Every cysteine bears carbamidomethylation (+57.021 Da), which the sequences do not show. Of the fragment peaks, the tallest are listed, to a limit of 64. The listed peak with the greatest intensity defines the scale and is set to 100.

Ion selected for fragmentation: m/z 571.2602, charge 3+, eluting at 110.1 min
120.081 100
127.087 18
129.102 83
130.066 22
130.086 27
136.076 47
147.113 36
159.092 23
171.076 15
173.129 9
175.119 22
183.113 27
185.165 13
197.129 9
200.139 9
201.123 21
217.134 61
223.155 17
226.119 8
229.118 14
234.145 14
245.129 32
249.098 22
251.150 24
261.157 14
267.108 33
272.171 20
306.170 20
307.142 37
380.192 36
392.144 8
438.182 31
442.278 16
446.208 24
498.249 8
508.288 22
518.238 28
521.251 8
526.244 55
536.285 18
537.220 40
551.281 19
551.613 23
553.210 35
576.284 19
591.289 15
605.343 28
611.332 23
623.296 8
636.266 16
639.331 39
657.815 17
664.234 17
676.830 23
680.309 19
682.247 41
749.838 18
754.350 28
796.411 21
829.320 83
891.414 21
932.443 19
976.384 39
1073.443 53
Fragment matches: 120.081 immonium F | 129.102 y1-H2O+ | 130.086 y1-NH3+ | 147.113 y1+ | 307.142 y2+ | 380.192 int. EHI | 392.144 int. FED | 438.182 y3+ | 498.249 a4+ | 508.288 int. KEHI | 526.244 b4+ | 537.220 y8++ | 553.210 y4+ | 611.332 a5+ | 636.266 int. PFFED | 639.331 b5+ | 664.234 y5-H2O+ | 682.247 y5+ | 829.320 y6+ | 976.384 y7+ | 1073.443 y8+
Ranked matches:
#1 MKEHIPFFEDMCK (prob. 99%)
Modified residues: only the fixed ones
Calculated mass: 1710.7568 Da
Precursor mass error: +1.1 ppm
Intensity explained: 48%
Bonds covered: 9 of 12
Observed mass: 1710.759 Da
Stretches of unproven order: M1-H4

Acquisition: Source organism: Homo sapiens. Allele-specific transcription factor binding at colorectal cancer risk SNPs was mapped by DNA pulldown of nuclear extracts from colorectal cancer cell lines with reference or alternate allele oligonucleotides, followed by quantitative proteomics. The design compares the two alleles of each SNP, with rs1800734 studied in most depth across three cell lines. Sample details: strain: LoVo. Enzymatic digestion was performed using trypsin. Tandem mass spectra were obtained by HCD.